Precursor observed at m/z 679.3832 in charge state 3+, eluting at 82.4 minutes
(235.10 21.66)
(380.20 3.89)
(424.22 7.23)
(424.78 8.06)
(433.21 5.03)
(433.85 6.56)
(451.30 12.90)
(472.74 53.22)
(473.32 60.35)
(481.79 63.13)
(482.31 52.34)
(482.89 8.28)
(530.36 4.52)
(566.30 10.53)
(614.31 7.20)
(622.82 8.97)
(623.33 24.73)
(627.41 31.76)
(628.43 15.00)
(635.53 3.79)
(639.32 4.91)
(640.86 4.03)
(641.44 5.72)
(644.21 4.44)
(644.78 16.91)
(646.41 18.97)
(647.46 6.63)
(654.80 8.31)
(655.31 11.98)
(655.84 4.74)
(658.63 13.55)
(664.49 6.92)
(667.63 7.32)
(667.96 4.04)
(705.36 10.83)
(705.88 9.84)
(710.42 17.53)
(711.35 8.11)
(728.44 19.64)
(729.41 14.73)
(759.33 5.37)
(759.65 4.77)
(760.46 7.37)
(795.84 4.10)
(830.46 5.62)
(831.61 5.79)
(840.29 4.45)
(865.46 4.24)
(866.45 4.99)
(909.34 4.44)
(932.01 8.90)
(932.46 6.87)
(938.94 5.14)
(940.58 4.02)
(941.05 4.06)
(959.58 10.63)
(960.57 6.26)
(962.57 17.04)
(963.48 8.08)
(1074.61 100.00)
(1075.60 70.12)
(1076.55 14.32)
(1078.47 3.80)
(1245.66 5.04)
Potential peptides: {"[TMTpro]-VLELAEDPHTPLLER": "firm"}
Modifications: a TMTpro tag on the N-terminus
Mass error: +0.2 ppm
From protein: Polyphosphate kinase (ppk, A0A291QBH5)
Organism: Streptomyces formicae
Measured neutral mass: 2035.128 Da
Peak annotations:
(235.10 21.66) = ?
(380.20 3.89) = ?
(424.22 7.23) = y7-H2O^2+
(424.78 8.06) = ?
(433.21 5.03) = y7^2+
(433.85 6.56) = ?
(451.30 12.90) = ?
(472.74 53.22) = y8-H2O^2+
(473.32 60.35) = ?
(481.79 63.13) = y8^2+
(482.31 52.34) = ?
(482.89 8.28) = ?
(530.36 4.52) = y4
(566.30 10.53) = ?
(614.31 7.20) = ?
(622.82 8.97) = ?
(623.33 24.73) = ?
(627.41 31.76) = y5
(628.43 15.00) = ?
(635.53 3.79) = ?
(639.32 4.91) = y11^2+
(640.86 4.03) = ?
(641.44 5.72) = ?
(644.21 4.44) = ?
(644.78 16.91) = ?
(646.41 18.97) = b3
(647.46 6.63) = b3 isotope
(654.80 8.31) = ?
(655.31 11.98) = b9^2+
(655.84 4.74) = ?
(658.63 13.55) = ?
(664.49 6.92) = ?
(667.63 7.32) = ?
(667.96 4.04) = ?
(705.36 10.83) = b10^2+
(705.88 9.84) = ?
(710.42 17.53) = y6-H2O
(711.35 8.11) = y6-H2O isotope
(728.44 19.64) = y6
(729.41 14.73) = ?
(759.33 5.37) = ?
(759.65 4.77) = ?
(760.46 7.37) = y13^2+
(795.84 4.10) = ?
(830.46 5.62) = b5
(831.61 5.79) = ?
(840.29 4.45) = ?
(865.46 4.24) = y7
(866.45 4.99) = ?
(909.34 4.44) = ?
(932.01 8.90) = b14^2+
(932.46 6.87) = ?
(938.94 5.14) = ?
(940.58 4.02) = ?
(941.05 4.06) = ?
(959.58 10.63) = b6
(960.57 6.26) = b6 isotope
(962.57 17.04) = y8
(963.48 8.08) = y8 isotope
(1074.61 100.00) = b7
(1075.60 70.12) = b7 isotope
(1076.55 14.32) = ?
(1078.47 3.80) = ?
(1245.66 5.04) = ?

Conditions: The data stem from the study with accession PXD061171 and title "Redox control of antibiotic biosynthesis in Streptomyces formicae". The specimen is from Streptomyces formicae. The sample: material: whole-cell biomass; medium: SFM agar; time: 5 days growth. The proteins were cleaved with trypsin. Peptides were fragmented with CID and the spectra were recorded on Orbitrap Eclipse. The fragment scans are low resolution (about ±0.5 m/z).